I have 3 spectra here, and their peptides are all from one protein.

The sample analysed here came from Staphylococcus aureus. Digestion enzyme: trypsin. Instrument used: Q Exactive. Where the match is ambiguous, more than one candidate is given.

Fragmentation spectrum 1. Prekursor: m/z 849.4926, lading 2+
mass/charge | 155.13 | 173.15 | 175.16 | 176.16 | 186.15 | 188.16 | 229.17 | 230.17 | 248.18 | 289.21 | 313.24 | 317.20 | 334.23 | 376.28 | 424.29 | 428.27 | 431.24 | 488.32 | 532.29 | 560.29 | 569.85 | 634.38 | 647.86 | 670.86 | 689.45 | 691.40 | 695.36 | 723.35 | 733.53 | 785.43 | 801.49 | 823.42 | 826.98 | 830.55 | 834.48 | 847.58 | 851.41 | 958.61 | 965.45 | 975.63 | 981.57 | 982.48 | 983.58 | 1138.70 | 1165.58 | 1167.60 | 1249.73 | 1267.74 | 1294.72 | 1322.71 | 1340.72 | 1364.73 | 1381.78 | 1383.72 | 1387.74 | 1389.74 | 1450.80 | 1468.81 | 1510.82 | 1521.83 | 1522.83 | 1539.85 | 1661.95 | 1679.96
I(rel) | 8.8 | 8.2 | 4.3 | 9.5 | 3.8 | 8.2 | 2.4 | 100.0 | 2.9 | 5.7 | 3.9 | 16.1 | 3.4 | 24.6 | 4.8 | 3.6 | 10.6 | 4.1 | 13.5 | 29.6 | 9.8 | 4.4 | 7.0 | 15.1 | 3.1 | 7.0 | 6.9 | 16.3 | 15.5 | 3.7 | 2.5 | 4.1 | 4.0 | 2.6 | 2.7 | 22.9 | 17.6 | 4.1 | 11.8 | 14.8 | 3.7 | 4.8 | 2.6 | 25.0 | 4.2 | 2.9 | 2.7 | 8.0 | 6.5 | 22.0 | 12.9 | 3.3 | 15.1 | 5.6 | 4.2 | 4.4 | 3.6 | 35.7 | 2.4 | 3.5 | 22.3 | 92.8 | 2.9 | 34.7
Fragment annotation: [(376.28, "y1 +K[+229.1629]"), (733.53, "y2 +K[+229.1629]"), (847.58, "y3 +N"), (975.63, "y4 +Q"), (488.32, "y4++"), (1138.70, "y5 +Y"), (569.85, "y5++"), (1267.74, "y6 +E"), (634.38, "y6++"), (1381.78, "y7 +N"), (691.40, "y7++"), (317.20, "b1 +[+229.1629]-S"), (431.24, "b2 +N"), (560.29, "b3 +E"), (723.35, "b4 +Y"), (851.41, "b5 +Q"), (965.45, "b6 +N"), (1322.71, "b7 +K[+229.1629]"), (830.55, "y3-NH3"), (958.61, "y4-NH3"), (1249.73, "y6-H2O"), (289.21, "a1"), (532.29, "a3"), (695.36, "a4"), (823.42, "a5"), (1294.72, "a7"), (230.17, "intact tag")]
Putative peptide: [+229.1629]-SNEYQNK[+229.1629]K[+229.1629]
Confidence in the match: 99%

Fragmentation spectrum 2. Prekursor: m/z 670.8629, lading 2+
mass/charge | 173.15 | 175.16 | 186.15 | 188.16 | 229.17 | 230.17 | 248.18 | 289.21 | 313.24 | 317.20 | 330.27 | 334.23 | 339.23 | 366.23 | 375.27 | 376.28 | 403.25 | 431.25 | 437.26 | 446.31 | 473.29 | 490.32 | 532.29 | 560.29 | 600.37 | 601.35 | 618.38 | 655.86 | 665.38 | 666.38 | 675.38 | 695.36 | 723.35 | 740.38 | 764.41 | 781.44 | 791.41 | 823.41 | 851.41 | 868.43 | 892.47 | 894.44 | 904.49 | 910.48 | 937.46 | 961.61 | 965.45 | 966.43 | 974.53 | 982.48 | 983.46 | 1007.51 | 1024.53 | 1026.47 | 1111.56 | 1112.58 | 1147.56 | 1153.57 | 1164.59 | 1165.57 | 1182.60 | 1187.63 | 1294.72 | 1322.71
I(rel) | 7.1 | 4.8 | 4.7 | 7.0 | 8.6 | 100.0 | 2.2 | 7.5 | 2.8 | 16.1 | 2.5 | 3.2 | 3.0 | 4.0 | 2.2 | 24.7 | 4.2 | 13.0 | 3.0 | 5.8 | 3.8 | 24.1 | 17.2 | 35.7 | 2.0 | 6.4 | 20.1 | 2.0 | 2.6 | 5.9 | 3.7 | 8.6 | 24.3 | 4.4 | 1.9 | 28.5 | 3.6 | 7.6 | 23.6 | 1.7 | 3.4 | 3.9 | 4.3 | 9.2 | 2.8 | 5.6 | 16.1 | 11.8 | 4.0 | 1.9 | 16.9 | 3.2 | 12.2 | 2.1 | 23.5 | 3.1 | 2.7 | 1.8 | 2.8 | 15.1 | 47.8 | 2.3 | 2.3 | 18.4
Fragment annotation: [(376.28, "y1 +K[+229.1629]"), (490.32, "y2 +N"), (618.38, "y3 +Q"), (781.44, "y4 +Y"), (910.48, "y5 +E"), (1024.53, "y6 +N"), (317.20, "b1 +[+229.1629]-S"), (431.25, "b2 +N"), (560.29, "b3 +E"), (723.35, "b4 +Y"), (851.41, "b5 +Q"), (965.45, "b6 +N"), (473.29, "y2-NH3"), (600.37, "y3-H2O"), (601.35, "y3-NH3"), (764.41, "y4-NH3"), (892.47, "y5-H2O"), (1007.51, "y6-NH3"), (289.21, "a1"), (403.25, "a2"), (532.29, "a3"), (695.36, "a4"), (823.41, "a5"), (937.46, "a6"), (230.17, "intact tag")]
Putative peptide: [+229.1629]-SNEYQNK[+229.1629]
Confidence in the match: 99%

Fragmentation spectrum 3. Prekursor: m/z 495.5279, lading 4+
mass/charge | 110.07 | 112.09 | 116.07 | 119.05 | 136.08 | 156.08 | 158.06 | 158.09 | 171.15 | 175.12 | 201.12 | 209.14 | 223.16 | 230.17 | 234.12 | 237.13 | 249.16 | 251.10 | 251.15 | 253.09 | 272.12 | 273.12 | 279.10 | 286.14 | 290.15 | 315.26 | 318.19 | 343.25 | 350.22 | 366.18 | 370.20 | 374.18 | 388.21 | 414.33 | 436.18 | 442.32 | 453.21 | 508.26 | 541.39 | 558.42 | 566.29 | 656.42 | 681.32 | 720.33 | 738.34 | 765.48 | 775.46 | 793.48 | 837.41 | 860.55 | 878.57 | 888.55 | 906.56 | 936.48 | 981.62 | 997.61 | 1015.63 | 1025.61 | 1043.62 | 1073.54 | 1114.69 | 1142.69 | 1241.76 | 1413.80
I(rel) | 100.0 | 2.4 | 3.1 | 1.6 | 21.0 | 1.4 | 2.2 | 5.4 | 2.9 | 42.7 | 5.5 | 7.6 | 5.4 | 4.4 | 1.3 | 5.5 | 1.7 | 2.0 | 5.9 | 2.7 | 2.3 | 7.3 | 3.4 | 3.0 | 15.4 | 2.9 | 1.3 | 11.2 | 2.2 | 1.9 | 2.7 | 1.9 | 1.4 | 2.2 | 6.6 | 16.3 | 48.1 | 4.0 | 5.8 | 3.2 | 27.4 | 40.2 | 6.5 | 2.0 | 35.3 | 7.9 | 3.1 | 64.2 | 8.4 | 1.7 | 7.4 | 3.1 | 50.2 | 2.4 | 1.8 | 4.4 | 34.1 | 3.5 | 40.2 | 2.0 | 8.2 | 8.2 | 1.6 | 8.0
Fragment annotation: [(175.12, "y1 +R"), (290.15, "y2 +D"), (453.21, "y3 +Y"), (566.29, "y4 +I"), (681.32, "y5 +D"), (738.34, "y6 +G"), (837.41, "y7 +V"), (936.48, "y8 +V"), (1073.54, "y9 +H"), (343.25, "b1 +[+229.1629]-L"), (442.32, "b2 +V"), (541.39, "b3 +V"), (656.42, "b4 +D"), (793.48, "b5 +H"), (906.56, "b6 +L"), (1043.62, "b7 +H"), (1142.69, "b8 +V"), (1241.76, "b9 +V"), (1413.80, "b11 +GD"), (158.09, "y1-NH3"), (273.12, "y2-NH3"), (436.18, "y3-NH3"), (720.33, "y6-H2O"), (775.46, "b5-H2O"), (888.55, "b6-H2O"), (1025.61, "b7-H2O"), (315.26, "a1"), (414.33, "a2"), (765.48, "a5"), (878.57, "a6"), (1015.63, "a7"), (1114.69, "a8"), (209.14, "HV-CO internal"), (223.16, "HL-CO internal"), (237.13, "HV internal"), (251.10, "YD-CO internal"), (251.15, "HL internal"), (253.09, "DH internal"), (272.12, "VGD internal"), (279.10, "YD internal"), (286.14, "GDI internal"), (350.22, "LHV internal"), (366.18, "DHL internal"), (388.21, "HLH internal"), (110.07, "imm H"), (112.09, "imm R-NH3"), (136.08, "imm Y"), (230.17, "intact tag")]
Putative peptide: [+229.1629]-LVVDHLHVVGDIYDR
Confidence in the match: 99%

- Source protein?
  Fructose-1,6-bisphosphatase class 3 (fbp, Q99RB9).

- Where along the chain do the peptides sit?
  SNEYQNK (159-165), SNEYQNKK (159-166), LVVDHLHVVGDIYDR (196-210).

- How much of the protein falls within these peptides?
  Together they cover 23 out of 654 residues (4%).